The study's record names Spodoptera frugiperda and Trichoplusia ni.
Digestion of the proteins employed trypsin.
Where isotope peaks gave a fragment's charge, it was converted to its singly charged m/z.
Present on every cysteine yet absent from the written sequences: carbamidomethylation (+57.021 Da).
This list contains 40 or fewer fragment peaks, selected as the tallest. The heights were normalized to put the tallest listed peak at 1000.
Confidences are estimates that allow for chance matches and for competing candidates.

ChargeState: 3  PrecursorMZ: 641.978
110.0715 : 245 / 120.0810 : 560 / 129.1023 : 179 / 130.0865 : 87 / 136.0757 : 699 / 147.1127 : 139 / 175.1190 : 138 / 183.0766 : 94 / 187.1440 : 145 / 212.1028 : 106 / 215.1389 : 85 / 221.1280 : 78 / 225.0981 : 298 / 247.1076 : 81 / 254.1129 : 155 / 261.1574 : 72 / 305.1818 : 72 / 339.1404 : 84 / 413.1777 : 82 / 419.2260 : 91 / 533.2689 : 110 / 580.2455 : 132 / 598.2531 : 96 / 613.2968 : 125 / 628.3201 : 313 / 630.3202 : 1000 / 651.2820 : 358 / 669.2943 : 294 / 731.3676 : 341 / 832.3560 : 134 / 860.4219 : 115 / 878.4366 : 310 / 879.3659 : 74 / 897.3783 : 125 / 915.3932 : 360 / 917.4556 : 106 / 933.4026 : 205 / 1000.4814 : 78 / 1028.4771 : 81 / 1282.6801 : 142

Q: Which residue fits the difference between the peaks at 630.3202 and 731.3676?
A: The spacing of 101.0474 matches threonine (T), whose residue mass is 101.0477.

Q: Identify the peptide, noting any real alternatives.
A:
1. SHNTGTAYTLFTPNNSAK, 99%

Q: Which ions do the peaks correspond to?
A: 110.07 is Imm-H, 120.08 is Imm-F, 129.10 is y1-H2O, 130.09 is y1-NH3, 136.08 is Imm-Y, 147.11 is y1, 187.14 is internal TL-CO, 212.10 is internal PN, 215.14 is internal TL, 225.10 is b2, 261.16 is internal LF, 305.18 is y3, 339.14 is b3, 413.18 is internal PNNS, 419.23 is y4, 533.27 is y5, 580.25 is b6-H2O, 598.25 is b6, 613.30 is y6-NH3, 628.32 is y11++, 630.32 is y6, 651.28 is b7-H2O, 669.29 is b7, 731.37 is y7, 832.36 is b8, 860.42 is y8-H2O, 878.44 is y8, 915.39 is b9-H2O, 933.40 is b9, 1028.48 is b10-H2O